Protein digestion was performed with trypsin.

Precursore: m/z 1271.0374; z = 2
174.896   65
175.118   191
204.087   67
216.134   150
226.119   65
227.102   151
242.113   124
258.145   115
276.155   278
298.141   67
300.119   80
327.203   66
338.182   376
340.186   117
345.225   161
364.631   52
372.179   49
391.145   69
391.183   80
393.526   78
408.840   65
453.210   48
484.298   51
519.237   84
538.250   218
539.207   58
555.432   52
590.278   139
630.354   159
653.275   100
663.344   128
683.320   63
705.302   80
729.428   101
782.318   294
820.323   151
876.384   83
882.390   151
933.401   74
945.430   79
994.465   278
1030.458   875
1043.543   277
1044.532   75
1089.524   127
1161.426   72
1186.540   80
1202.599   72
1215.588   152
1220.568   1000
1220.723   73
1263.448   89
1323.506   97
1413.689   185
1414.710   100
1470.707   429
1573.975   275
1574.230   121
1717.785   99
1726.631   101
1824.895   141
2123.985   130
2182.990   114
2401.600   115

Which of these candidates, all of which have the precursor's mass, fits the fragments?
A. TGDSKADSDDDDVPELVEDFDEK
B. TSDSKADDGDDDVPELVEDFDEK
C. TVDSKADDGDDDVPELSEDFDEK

Result: B, TSDSKADDGDDDVPELVEDFDEK.

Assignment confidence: secure
Peak annotations: {"276.155": "y2", "391.183": "y3", "538.250": "y4", "653.275": "y5", "782.318": "y6", "994.465": "y8", "1220.568": "y10", "391.145": "b4", "519.237": "b5", "590.278": "b6", "705.302": "b7", "820.323": "b8", "258.145": "y2-H2O", "340.186": "internal PEL", "683.320": "internal PELVED"}